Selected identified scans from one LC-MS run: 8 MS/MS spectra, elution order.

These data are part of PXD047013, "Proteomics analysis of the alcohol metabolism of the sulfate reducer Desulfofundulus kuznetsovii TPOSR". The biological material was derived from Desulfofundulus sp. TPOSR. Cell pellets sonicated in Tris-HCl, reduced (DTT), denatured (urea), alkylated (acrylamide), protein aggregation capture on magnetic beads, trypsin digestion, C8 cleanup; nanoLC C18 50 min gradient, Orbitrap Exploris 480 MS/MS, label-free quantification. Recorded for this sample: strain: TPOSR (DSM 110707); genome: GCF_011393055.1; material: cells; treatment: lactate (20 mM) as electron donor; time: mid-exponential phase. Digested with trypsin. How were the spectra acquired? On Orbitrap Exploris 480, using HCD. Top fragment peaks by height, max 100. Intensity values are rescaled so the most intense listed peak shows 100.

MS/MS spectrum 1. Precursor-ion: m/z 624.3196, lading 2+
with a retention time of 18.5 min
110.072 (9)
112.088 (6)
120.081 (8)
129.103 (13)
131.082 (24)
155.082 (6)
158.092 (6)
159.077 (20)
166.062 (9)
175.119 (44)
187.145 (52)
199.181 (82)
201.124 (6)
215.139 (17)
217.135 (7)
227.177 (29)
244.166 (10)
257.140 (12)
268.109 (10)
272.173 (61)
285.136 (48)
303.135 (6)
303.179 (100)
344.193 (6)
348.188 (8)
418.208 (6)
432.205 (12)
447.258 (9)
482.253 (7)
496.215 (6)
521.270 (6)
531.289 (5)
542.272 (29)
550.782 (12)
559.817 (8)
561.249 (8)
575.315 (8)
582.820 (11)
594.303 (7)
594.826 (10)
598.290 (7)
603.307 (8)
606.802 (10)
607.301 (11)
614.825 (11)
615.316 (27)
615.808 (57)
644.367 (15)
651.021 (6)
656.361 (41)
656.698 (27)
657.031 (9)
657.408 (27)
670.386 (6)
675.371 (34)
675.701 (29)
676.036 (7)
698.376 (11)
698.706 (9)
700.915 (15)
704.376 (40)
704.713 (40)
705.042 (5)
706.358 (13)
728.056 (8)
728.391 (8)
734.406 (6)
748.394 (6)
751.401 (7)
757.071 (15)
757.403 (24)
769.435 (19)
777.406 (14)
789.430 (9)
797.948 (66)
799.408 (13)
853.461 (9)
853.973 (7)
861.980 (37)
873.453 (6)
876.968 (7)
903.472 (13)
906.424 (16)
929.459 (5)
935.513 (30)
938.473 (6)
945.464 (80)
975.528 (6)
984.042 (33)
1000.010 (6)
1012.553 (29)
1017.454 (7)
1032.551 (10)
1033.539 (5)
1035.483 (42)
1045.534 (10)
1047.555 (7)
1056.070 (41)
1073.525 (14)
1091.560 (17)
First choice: FHFERLDGAR, almost certain
Mods: none
Theoretical neutral mass: 1246.6207 Da
Share of listed intensity explained: 28%
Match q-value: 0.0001
Observed mass: 1246.625 Da
Identified fragments: [(110.072, "immonium H"), (112.088, "immonium R-NH3"), (120.081, "immonium F"), (158.092, "y1-NH3"), (175.119, "y1"), (257.140, "a2"), (285.136, "b2"), (303.179, "y3"), (344.193, "y6++"), (418.208, "y4"), (432.205, "b3"), (482.253, "y8++"), (531.289, "y5"), (542.272, "y9-NH3++"), (550.782, "y9++"), (561.249, "b4"), (615.316, "precursor-H2O++"), (615.808, "precursor-NH3++"), (799.408, "y7-NH3"), (945.464, "b7"), (1073.525, "b9")]
Probably mixed in: TLEEAMQVSNK, charge 2, m/z 625.31; its peaks: b2 215.139, y3 348.188, y4 447.258, y5 575.315, y6 706.358, y9 1035.483

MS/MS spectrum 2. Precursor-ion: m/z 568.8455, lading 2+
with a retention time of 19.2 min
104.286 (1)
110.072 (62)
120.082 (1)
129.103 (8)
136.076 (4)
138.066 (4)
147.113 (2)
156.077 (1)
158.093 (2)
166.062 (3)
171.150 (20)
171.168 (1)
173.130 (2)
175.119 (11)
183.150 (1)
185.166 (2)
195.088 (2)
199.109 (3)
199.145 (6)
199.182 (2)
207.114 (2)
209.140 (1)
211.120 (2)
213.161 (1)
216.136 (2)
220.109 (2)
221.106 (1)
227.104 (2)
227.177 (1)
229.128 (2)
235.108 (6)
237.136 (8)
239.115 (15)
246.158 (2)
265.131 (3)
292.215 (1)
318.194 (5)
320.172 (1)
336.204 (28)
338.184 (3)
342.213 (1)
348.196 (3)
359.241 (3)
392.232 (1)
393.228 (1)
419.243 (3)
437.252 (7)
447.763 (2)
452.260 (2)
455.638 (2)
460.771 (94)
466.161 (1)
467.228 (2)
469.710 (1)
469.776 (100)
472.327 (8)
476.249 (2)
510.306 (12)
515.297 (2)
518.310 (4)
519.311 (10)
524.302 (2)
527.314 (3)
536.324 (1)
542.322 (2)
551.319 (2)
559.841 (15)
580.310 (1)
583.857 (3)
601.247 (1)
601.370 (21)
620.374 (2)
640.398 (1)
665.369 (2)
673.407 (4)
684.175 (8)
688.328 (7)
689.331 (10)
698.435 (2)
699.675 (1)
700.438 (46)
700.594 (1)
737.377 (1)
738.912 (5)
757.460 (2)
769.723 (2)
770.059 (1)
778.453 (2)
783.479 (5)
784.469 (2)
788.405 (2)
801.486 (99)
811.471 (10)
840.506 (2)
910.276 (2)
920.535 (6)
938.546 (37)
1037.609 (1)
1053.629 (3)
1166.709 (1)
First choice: VVHTVELLAR, almost certain
Mods: none
Theoretical neutral mass: 1135.6713 Da
Share of listed intensity explained: 80%
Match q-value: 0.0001
Observed mass: 1135.676 Da
Identified fragments: [(110.072, "immonium H"), (158.093, "y1-NH3"), (171.150, "a2"), (175.119, "y1"), (199.145, "b2"), (199.182, "internal LL-CO"), (209.140, "internal VH-CO"), (211.120, "internal HT-CO"), (221.106, "internal HT-H2O"), (227.177, "internal LL"), (229.128, "y2-NH3"), (237.136, "internal VH"), (239.115, "internal HT"), (246.158, "y2"), (318.194, "b3-H2O"), (320.172, "internal VHT-H2O"), (336.204, "b3"), (338.184, "internal VHT"), (342.213, "y3-NH3"), (359.241, "y3"), (419.243, "b4-H2O"), (437.252, "b4"), (460.771, "y8-H2O++"), (467.228, "internal HTVE"), (469.776, "y8++"), (472.327, "y4"), (510.306, "y9-H2O++"), (518.310, "b5-H2O"), (519.311, "y9++"), (536.324, "b5"), (559.841, "precursor-H2O++"), (601.370, "y5"), (665.369, "b6"), (700.438, "y6"), (778.453, "b7"), (783.479, "y7-H2O"), (801.486, "y7"), (920.535, "y8-H2O"), (938.546, "y8"), (1037.609, "y9")]

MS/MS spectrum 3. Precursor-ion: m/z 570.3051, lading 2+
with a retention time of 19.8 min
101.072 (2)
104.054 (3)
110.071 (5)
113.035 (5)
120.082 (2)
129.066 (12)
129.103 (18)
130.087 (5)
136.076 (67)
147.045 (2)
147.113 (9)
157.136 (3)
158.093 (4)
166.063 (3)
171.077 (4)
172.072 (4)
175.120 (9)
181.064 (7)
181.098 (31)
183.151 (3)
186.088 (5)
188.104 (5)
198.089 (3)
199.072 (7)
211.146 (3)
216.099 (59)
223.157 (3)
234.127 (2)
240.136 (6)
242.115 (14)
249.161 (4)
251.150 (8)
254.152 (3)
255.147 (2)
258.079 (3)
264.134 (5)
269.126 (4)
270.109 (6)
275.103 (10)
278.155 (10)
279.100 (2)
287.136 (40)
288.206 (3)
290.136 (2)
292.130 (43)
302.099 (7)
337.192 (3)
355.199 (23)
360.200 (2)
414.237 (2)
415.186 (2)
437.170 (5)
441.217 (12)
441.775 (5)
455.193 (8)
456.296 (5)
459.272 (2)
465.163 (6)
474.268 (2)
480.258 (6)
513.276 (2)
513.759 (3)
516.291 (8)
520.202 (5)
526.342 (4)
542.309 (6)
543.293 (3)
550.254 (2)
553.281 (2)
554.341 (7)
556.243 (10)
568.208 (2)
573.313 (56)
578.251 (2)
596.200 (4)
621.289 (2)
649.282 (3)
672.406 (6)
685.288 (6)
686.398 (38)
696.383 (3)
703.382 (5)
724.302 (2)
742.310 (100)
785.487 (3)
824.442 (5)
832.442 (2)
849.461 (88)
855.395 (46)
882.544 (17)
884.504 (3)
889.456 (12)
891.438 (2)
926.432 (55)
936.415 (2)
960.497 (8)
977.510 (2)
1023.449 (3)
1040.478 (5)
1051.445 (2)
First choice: LHWANTELR, highly likely
Mods: none
Theoretical neutral mass: 1138.5883 Da
Share of listed intensity explained: 5%
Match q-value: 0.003
Observed mass: 1138.596 Da
Identified fragments: [(110.071, "immonium H"), (158.093, "y1-NH3"), (175.120, "y1"), (223.157, "a2"), (251.150, "b2"), (288.206, "y2"), (513.759, "y8++"), (703.382, "y6"), (889.456, "y7")]
Probably mixed in: EKPLVVALDR, charge 2, m/z 570.34; its peaks: b3 355.199, y4 474.268, y6 672.406, y7 785.487, y8 882.544

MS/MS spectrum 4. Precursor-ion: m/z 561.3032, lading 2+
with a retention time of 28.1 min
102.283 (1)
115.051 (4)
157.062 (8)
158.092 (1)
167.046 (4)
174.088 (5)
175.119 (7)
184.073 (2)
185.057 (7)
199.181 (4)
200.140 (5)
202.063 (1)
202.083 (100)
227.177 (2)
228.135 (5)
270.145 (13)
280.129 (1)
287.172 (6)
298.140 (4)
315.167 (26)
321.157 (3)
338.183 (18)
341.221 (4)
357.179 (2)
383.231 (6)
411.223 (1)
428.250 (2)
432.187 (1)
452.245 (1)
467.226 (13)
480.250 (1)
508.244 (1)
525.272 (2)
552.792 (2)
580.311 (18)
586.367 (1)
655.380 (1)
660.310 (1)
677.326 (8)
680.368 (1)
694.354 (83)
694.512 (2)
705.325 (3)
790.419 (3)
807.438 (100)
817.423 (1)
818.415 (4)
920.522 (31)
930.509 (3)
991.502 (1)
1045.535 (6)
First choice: SNILNLEYR, almost certain
Mods: none
Theoretical neutral mass: 1120.5877 Da
Share of listed intensity explained: 87%
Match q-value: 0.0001
Observed mass: 1120.592 Da
Identified fragments: [(158.092, "y1-NH3"), (174.088, "a2"), (175.119, "y1"), (184.073, "b2-H2O"), (185.057, "b2-NH3"), (199.181, "internal IL-CO"), (200.140, "internal NI-CO"), (202.083, "b2"), (227.177, "internal IL"), (228.135, "internal NI"), (287.172, "a3"), (298.140, "b3-NH3"), (315.167, "b3"), (321.157, "y2-NH3"), (338.183, "y2"), (341.221, "internal NIL"), (357.179, "internal NLE"), (411.223, "b4-NH3"), (428.250, "b4"), (467.226, "y3"), (525.272, "b5-NH3"), (552.792, "precursor-NH3++"), (580.311, "y4"), (655.380, "b6"), (677.326, "y5-NH3"), (694.354, "y5"), (807.438, "y6"), (920.522, "y7")]

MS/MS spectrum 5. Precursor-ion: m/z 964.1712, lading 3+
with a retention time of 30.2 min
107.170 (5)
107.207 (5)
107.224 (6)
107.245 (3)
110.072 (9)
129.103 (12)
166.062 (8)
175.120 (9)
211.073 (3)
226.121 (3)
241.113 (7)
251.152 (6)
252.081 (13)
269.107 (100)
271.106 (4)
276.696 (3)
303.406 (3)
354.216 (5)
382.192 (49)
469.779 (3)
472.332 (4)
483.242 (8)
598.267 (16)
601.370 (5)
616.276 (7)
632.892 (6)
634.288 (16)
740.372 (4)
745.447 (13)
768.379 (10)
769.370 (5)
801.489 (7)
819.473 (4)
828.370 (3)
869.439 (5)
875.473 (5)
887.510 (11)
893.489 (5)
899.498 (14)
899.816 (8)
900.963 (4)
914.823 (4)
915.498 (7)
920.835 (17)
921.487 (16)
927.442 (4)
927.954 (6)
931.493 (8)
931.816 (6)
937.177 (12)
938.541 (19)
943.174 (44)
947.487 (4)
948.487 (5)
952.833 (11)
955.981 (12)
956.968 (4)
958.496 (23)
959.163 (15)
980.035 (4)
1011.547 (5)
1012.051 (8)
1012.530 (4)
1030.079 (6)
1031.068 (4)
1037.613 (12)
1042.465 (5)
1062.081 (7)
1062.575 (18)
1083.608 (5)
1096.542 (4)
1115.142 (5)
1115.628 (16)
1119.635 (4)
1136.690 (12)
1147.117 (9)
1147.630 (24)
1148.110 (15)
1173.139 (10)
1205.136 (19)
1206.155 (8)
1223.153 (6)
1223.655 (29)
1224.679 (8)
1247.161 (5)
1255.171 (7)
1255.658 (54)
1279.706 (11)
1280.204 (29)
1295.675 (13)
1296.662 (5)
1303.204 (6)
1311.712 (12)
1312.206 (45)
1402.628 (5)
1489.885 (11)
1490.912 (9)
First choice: MHLTDGLTQEQM[Oxidation]PQKVVHTVELLAR, almost certain
Mods: oxidation on M12
Theoretical neutral mass: 2889.4841 Da
Share of listed intensity explained: 42%
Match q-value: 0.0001
Observed mass: 2889.492 Da
Identified fragments: [(110.072, "immonium H"), (175.120, "y1"), (241.113, "a2"), (269.107, "b2"), (354.216, "internal PQK"), (382.192, "b3"), (469.779, "y8++"), (472.332, "y4"), (483.242, "b4"), (598.267, "b5"), (601.370, "y5"), (632.892, "y11++"), (745.447, "y13++"), (768.379, "b7"), (801.489, "y7"), (927.442, "b16++"), (938.541, "y8"), (958.496, "precursor-NH3+++"), (1011.547, "y17++"), (1012.051, "y17++ iso1"), (1030.079, "y18-CH4SO++"), (1037.613, "y9"), (1062.081, "y18++"), (1062.575, "y18++ iso1"), (1119.635, "y10-NH3"), (1136.690, "y10"), (1147.117, "y20++"), (1255.171, "y22++"), (1279.706, "y23-CH4SO++"), (1280.204, "y23-CH4SO++ iso1"), (1303.204, "y23-NH3++"), (1311.712, "y23++"), (1489.885, "y13")]

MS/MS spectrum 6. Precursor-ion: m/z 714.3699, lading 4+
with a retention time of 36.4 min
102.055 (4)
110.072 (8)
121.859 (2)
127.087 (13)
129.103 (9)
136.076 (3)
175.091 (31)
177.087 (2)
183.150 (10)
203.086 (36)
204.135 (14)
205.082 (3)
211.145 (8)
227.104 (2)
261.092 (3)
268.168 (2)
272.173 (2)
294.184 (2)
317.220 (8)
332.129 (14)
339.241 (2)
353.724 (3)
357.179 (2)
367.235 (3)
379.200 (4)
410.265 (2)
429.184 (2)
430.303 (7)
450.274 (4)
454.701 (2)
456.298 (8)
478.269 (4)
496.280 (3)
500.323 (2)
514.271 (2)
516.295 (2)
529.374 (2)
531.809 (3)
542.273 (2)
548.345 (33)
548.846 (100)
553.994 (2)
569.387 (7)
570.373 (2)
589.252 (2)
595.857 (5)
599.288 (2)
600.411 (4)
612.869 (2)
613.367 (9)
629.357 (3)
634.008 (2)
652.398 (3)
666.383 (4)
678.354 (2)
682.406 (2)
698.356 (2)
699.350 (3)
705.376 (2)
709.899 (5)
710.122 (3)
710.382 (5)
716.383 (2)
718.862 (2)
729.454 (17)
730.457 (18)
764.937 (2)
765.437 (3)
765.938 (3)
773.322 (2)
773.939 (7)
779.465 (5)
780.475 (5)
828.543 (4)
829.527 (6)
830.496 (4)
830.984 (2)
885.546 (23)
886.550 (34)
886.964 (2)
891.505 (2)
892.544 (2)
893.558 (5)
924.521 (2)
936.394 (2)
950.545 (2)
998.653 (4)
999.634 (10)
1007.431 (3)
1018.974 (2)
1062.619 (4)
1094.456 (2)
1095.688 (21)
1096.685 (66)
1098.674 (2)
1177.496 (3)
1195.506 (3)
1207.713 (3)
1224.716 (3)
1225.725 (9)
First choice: EGERDWYASTIQDIKGGELHIALPR, highly likely
Mods: none
Theoretical neutral mass: 2853.4410 Da
Share of listed intensity explained: 14%
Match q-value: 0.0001
Observed mass: 2853.450 Da
Identified fragments: [(102.055, "a1"), (110.072, "immonium H"), (136.076, "immonium Y"), (272.173, "y2"), (353.724, "y6++"), (410.265, "y7++"), (456.298, "y4"), (516.295, "y14+++"), (531.809, "y10++"), (553.994, "y15+++"), (569.387, "y5"), (589.252, "b10-H2O++"), (595.857, "y11++"), (652.398, "y12++"), (709.899, "y13++"), (710.122, "precursor-NH3++++"), (764.937, "y14-H2O++"), (765.437, "y14-NH3++"), (765.938, "y14-NH3++ iso1"), (773.322, "b6"), (773.939, "y14++"), (830.496, "y15++"), (924.521, "y17++"), (936.394, "b7"), (1007.431, "b8"), (1062.619, "y10"), (1094.456, "b9"), (1177.496, "b10-H2O"), (1195.506, "b10")]
Probably mixed in: AMEPLGVEAVIIGK, charge 2, m/z 713.91; its peaks: b2 203.086, y2 204.135, y3 317.220, b3 332.129, b4 429.184, y4 430.303, y5 529.374, b6 599.288, y6 600.411, b7 698.356, y7 729.454, y9 885.546, y11 1095.688

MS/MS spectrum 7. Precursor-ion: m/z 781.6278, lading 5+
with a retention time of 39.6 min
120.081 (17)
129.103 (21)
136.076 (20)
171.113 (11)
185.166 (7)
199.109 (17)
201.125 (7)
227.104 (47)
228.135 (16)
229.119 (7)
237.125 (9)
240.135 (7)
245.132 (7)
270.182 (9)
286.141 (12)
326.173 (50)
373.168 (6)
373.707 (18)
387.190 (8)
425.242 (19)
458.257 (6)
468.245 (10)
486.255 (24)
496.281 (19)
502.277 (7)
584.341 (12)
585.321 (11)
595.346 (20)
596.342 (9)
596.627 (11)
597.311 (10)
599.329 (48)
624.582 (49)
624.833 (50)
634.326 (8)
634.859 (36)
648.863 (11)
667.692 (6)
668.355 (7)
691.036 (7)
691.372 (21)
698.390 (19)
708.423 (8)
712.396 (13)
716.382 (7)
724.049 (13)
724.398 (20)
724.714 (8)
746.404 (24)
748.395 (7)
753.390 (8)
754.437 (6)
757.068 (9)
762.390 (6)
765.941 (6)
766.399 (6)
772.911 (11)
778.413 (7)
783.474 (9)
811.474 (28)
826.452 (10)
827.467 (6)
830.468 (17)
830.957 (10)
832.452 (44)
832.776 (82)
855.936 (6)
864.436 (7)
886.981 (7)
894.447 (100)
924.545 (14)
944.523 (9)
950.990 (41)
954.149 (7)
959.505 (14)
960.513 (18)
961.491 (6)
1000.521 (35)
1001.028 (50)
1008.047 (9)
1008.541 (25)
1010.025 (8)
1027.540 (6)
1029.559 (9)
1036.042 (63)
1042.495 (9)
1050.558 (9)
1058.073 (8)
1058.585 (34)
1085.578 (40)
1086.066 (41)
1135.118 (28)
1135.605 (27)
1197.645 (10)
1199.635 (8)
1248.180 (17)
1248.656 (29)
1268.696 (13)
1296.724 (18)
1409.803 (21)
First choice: IGDTVIVQKAGDVIPEVVAVIPEERTGDEKPFVMPR, almost certain
Mods: none
Theoretical neutral mass: 3903.0816 Da
Share of listed intensity explained: 47%
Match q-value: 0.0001
Observed mass: 3903.103 Da
Identified fragments: [(120.081, "immonium F"), (171.113, "b2"), (270.182, "internal VVA"), (286.141, "b3"), (326.173, "internal PEV"), (373.707, "y6++"), (387.190, "b4"), (425.242, "internal DVIP"), (468.245, "b5-H2O"), (486.255, "b5"), (496.281, "internal PEVVA"), (502.277, "y4"), (595.346, "internal PEVVAV"), (596.627, "y15+++"), (599.329, "b6"), (634.326, "y16+++"), (648.863, "b13++"), (691.036, "y18+++"), (724.049, "y19+++"), (746.404, "y6"), (757.068, "y20+++"), (826.452, "b8"), (832.452, "y22+++"), (894.447, "y15++"), (944.523, "b19-NH3++"), (950.990, "y16++"), (960.513, "y26+++"), (1000.521, "y17++"), (1001.028, "y17++ iso1"), (1027.540, "y18-NH3++"), (1036.042, "y18++"), (1085.578, "y19++"), (1135.118, "y20++"), (1197.645, "b12"), (1199.635, "y21++"), (1296.724, "b13"), (1409.803, "b14")]

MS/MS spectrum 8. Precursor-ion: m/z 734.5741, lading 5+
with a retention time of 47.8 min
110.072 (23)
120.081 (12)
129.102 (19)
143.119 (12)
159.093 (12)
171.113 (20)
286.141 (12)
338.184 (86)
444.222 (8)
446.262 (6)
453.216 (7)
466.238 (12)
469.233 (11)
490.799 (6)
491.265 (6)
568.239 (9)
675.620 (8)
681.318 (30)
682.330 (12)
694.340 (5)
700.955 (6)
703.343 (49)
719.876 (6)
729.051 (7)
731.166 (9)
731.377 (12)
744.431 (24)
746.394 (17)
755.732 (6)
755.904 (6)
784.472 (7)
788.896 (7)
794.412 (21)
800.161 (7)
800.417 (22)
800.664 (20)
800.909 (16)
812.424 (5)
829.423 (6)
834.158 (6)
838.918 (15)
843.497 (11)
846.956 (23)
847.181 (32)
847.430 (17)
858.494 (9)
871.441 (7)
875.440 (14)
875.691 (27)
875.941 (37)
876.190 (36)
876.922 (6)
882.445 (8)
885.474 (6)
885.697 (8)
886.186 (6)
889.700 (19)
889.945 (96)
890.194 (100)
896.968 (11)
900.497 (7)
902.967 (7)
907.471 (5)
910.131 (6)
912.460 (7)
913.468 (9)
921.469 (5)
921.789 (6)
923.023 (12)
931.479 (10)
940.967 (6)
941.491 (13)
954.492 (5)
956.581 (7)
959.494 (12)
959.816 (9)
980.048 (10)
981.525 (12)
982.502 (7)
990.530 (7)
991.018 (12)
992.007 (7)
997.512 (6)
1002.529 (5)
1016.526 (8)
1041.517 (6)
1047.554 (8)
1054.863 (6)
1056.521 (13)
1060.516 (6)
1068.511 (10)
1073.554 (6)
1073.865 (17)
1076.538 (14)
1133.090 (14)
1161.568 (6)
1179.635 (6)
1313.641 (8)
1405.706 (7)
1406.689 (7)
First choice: LGDWAERIGWEKFFEKTGIPFTEHLIDDYR, almost certain
Mods: none
Theoretical neutral mass: 3667.8100 Da
Share of listed intensity explained: 30%
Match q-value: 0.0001
Observed mass: 3667.834 Da
Identified fragments: [(110.072, "immonium H"), (120.081, "immonium F"), (143.119, "a2"), (159.093, "immonium W"), (171.113, "b2"), (286.141, "b3"), (338.184, "y2"), (453.216, "y3"), (466.238, "y7++"), (469.233, "y11+++"), (568.239, "y4"), (681.318, "y5"), (694.340, "y17+++"), (703.343, "y11++"), (731.166, "precursor-NH3^5"), (794.412, "y6"), (838.918, "y14++"), (902.967, "y15++"), (910.131, "y22+++"), (913.468, "b23+++"), (931.479, "y7"), (941.491, "b8"), (1060.516, "y8"), (1161.568, "y9"), (1313.641, "b11"), (1405.706, "y11")]
Probably mixed in: GAWLSTHGELPVEKTLTGVLVNAIIGEK, charge 4, m/z 733.91; its peaks: y4 446.262, y7 744.431, y8 843.497, y9 956.581